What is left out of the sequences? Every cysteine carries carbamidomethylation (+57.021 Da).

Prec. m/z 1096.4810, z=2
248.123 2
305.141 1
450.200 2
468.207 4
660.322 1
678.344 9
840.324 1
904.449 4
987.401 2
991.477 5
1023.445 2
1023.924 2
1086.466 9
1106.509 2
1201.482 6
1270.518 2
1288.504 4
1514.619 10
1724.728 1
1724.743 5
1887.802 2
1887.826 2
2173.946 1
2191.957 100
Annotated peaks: 248.123 y2; 305.141 y3; 450.200 y4-18; 468.207 y4; 660.322 y6-18; 678.344 y6; 840.324 b8; 904.449 y8; 987.401 b9; 991.477 y9; 1023.445 b19^2; 1086.466 b10; 1106.509 y10; 1201.482 b11; 1270.518 b12-18; 1288.504 b12; 1514.619 b14; 1724.743 b16; 1887.826 b17; 2191.957 precursor
Best candidate: NDNSHGTNFVDSPEPIYGTQ
Probability correct: 99%
Lower-ranked matches: none close
Modified residues: none; Chemical formula: C93H134N26O36; Calculated monoisotopic mass: 2190.9454 Da; Error: +0.9 ppm; Backbone bonds with an ion: 10 of 19; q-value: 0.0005; Specificity: one end was not made by the enzyme; Residues whose order the peaks leave open: N1-N8, P13-E14, P15-I16

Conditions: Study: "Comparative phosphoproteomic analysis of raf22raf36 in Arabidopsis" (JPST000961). Material from Arabidopsis thaliana was analysed. The study examines how the Raf-like kinases Raf36 and Raf22, which act downstream of SnRK2 kinases, shape abscisic acid (ABA) signalling in Arabidopsis. Phosphoproteomes of wild-type and raf22raf36-1 double mutant plants were compared to find proteins phosphorylated downstream of these kinases. The proteins underwent trypsin digestion. Data acquired on TripleTOF 5600.